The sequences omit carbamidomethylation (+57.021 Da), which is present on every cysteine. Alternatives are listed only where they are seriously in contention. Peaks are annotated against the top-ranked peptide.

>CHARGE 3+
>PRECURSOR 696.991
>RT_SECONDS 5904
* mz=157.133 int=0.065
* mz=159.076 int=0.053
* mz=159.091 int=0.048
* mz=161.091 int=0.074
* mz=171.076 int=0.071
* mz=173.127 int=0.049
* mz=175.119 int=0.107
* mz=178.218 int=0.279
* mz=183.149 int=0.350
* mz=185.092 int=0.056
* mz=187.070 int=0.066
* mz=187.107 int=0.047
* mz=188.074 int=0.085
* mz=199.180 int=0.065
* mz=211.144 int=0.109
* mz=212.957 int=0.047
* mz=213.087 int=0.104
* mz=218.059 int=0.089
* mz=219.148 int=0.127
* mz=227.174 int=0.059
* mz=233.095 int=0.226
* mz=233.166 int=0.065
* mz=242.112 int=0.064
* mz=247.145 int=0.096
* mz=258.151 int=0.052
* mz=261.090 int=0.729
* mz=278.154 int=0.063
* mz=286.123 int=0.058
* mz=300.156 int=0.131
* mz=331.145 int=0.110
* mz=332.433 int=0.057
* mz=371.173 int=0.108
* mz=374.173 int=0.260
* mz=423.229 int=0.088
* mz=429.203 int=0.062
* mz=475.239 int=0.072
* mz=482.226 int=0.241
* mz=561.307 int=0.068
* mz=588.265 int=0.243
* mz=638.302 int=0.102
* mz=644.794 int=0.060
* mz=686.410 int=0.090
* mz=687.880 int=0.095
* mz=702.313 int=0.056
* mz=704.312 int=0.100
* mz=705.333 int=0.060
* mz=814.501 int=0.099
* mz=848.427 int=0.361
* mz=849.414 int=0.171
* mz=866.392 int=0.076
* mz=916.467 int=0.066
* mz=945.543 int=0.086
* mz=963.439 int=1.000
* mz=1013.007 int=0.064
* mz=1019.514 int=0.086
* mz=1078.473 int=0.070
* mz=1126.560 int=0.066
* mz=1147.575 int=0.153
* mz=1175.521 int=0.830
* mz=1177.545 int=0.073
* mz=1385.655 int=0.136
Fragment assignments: y1 +R (175.119), y3 +YH (475.239), y4 +Y (638.302), y6 +NN (866.392), y7 +P (963.439), y7²⁺ (482.226), y8 +D (1078.473), y9 +P (1175.521), y9²⁺ (588.265), y11 +PL (1385.655), b2 +ME (261.090), b3 +I (374.173), b6 +LGC (704.312), a2 (233.095), internal PL-CO (183.149), internal PD-CO (185.092), internal IL-CO (199.180), internal PL (211.144), internal PD (213.087), internal GC (218.059), internal IL (227.174), internal LGC (331.145), internal CPL (371.173)
Assignment: MEILGCPLPDPNNYYHR (near certain, 99%)
Molecular formula: C92H137N25O27S2 | Theoretical neutral mass: 2087.9557 Da | Cleavages seen: 10 of 16 | Protein match: Inactive carboxypeptidase-like protein X2 (CPXM2, Q8N436) | Protein positions: 288-304 | Protein's organism: Homo sapiens | Observed mass: 2087.951 Da

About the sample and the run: Taxon: Homo sapiens. Conditions of this sample: material: retinal pigment epithelium, organelle-enriched fraction; clinical group: early AMD (Minnesota Grading System stage 2). enzyme=trypsin. Analysis was carried out on Orbitrap Fusion Lumos.